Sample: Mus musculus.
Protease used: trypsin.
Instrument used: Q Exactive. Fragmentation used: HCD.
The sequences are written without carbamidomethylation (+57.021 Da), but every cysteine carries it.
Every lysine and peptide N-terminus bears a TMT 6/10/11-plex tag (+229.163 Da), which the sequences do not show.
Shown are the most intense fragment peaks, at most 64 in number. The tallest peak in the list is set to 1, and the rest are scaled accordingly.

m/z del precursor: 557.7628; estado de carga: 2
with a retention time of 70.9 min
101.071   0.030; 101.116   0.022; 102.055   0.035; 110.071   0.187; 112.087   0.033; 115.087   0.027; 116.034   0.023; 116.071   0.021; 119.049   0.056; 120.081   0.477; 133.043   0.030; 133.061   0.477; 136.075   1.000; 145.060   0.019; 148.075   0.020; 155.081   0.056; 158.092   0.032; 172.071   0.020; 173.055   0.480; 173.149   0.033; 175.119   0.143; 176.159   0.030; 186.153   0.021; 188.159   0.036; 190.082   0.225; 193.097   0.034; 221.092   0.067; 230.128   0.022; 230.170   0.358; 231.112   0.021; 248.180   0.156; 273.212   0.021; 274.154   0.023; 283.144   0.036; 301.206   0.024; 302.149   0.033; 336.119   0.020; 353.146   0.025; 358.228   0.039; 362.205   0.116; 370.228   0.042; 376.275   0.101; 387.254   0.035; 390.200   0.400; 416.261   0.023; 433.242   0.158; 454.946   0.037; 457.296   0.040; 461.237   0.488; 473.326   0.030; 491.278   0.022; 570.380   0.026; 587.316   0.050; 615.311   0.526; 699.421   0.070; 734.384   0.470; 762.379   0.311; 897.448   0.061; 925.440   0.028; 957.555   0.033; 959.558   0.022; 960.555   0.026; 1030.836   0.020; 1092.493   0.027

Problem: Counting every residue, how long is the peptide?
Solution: The peptide has 8 residues.

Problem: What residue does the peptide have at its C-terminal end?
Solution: N = asparagine.

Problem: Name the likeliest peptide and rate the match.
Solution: CAPGFYGN (0.99)

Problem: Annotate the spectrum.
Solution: imm Y = 136.075; b4 = 615.311; b2 = 461.237; y2-NH3 = 173.055; imm F = 120.081; y1 = 133.061; a5 = 734.384; b1 = 390.200; tag ion = 230.170; b5 = 762.379; y2 = 190.082; a2 = 433.242; a1 = 362.205; int(YG) = 221.092; a6 = 897.448; int(PG) = 155.081; a4 = 587.316; int(YG-CO) = 193.097; int(PGF) = 302.149; imm C(cam) = 133.043; b6 = 925.440; y3 = 353.146; y1-NH3 = 116.034; y2-H2O = 172.071; y3-NH3 = 336.119

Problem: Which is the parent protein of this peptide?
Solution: Laminin subunit alpha-5 (Lama5, Q61001), residues 2008 to 2015.

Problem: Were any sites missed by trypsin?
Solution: Zero missed sites.

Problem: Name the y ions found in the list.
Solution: y1, y2 and y3.